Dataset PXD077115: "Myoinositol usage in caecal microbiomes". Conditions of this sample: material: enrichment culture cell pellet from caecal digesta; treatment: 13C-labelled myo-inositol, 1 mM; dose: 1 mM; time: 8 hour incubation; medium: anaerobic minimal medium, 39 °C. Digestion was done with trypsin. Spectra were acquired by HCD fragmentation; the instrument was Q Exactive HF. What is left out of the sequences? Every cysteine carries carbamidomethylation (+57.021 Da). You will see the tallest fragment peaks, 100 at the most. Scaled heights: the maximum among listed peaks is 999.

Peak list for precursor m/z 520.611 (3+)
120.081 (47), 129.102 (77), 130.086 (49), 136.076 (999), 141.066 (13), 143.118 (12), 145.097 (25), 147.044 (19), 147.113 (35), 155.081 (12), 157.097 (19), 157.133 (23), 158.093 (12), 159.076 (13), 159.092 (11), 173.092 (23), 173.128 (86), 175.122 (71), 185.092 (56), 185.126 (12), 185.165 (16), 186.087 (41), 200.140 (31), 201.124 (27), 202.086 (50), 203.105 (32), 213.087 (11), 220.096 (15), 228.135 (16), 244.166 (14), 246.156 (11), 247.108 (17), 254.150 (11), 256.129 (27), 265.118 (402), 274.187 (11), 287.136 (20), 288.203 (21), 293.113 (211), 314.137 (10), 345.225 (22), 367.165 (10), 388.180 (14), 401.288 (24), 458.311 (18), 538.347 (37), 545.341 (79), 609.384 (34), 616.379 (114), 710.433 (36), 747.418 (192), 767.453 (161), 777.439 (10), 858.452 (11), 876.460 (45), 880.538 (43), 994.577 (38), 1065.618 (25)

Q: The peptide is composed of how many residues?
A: Length: 14 residues.

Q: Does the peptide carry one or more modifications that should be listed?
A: Negative.

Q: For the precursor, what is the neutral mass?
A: Mass (neutral) 1558.811 Da, computed as (m/z − 1.00728) × 3.

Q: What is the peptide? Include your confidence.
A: YETTANLGTAHLLR - 0.99

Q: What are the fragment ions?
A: 175.122 [y1], 288.203 [y2], 401.288 [y3], 538.347 [y4], 609.384 [y5], 710.433 [y6], 767.453 [y7], 880.538 [y8], 994.577 [y9], 1065.618 [y10], 293.113 [b2], 158.093 [y1-NH3], 265.118 [a2], 141.066 [GT-H2O internal], 145.097 [TA-CO internal], 155.081 [TA-H2O internal], 159.076 [GT internal], 173.092 [TA internal], 185.092 [TT-H2O internal], 186.087 [AN internal], 200.140 [NL-CO internal], 203.105 [TT internal], 228.135 [NL internal], 287.136 [TAN internal], 388.180 [TTAN internal], 136.076 [imm(Y)]